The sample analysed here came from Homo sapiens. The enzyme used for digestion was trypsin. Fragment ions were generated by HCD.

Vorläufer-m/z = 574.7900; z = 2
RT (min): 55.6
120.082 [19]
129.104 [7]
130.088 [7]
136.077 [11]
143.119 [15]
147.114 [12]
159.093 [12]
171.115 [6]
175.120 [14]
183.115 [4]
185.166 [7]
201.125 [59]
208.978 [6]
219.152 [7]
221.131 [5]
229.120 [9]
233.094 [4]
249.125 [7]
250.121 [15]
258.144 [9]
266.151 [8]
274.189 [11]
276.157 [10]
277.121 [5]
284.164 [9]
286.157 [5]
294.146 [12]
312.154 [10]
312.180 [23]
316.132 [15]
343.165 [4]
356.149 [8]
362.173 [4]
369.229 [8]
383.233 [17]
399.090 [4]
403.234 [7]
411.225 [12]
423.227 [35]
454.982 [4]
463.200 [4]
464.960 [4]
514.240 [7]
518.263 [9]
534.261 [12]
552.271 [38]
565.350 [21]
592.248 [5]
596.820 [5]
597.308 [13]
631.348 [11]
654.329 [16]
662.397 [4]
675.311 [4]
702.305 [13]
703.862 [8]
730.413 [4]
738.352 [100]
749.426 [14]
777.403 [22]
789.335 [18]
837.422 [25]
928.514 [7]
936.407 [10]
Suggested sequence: [Gln->pyro-Glu]-QSIVWEFEK, probability 0.99
PTMs: cyclisation to pyroglutamate on the N-terminus
Chemical formula: C55H77N11O16
Monoisotopic mass: 1147.5550 Da
Precursor mass error: +9.1 ppm
Backbone bonds with an ion: 6 of 8
Source protein: E3 ubiquitin-protein ligase TRIM68 (TRIM68, Q6AZZ1)
Protein positions: 182-190
Order not fixed by the main ion series: Q1-I3
Identified fragments:
120.082 [19] "immonium F"
129.104 [7] "y1-H2O"
130.088 [7] "y1-NH3"
136.077 [11] "unassigned"
143.119 [15] "unassigned"
147.114 [12] "y1"
159.093 [12] "immonium W"
171.115 [6] "unassigned"
175.120 [14] "unassigned"
183.115 [4] "internal SI-H2O"
185.166 [7] "unassigned"
201.125 [59] "internal SI"
208.978 [6] "unassigned"
219.152 [7] "unassigned"
221.131 [5] "unassigned"
229.120 [9] "unassigned"
233.094 [4] "unassigned"
249.125 [7] "internal EF-CO"
250.121 [15] "unassigned"
258.144 [9] "y2-H2O"
266.151 [8] "unassigned"
274.189 [11] "unassigned"
276.157 [10] "y2"
277.121 [5] "internal EF"
284.164 [9] "a3"
286.157 [5] "internal VW"
294.146 [12] "b3-H2O"
312.154 [10] "b3"
312.180 [23] "unassigned"
316.132 [15] "internal WE"
343.165 [4] "unassigned"
356.149 [8] "unassigned"
362.173 [4] "unassigned"
369.229 [8] "unassigned"
383.233 [17] "a4"
399.090 [4] "unassigned"
403.234 [7] "unassigned"
411.225 [12] "b4"
423.227 [35] "y3"
454.982 [4] "unassigned"
463.200 [4] "internal WEF"
464.960 [4] "unassigned"
514.240 [7] "unassigned"
518.263 [9] "unassigned"
534.261 [12] "y4-H2O"
552.271 [38] "y4"
565.350 [21] "unassigned"
592.248 [5] "internal WEFE"
596.820 [5] "unassigned"
597.308 [13] "b5"
631.348 [11] "unassigned"
654.329 [16] "unassigned"
662.397 [4] "unassigned"
675.311 [4] "unassigned"
702.305 [13] "unassigned"
703.862 [8] "unassigned"
730.413 [4] "unassigned"
738.352 [100] "y5"
749.426 [14] "unassigned"
777.403 [22] "unassigned"
789.335 [18] "unassigned"
837.422 [25] "y6"
928.514 [7] "unassigned"
936.407 [10] "unassigned"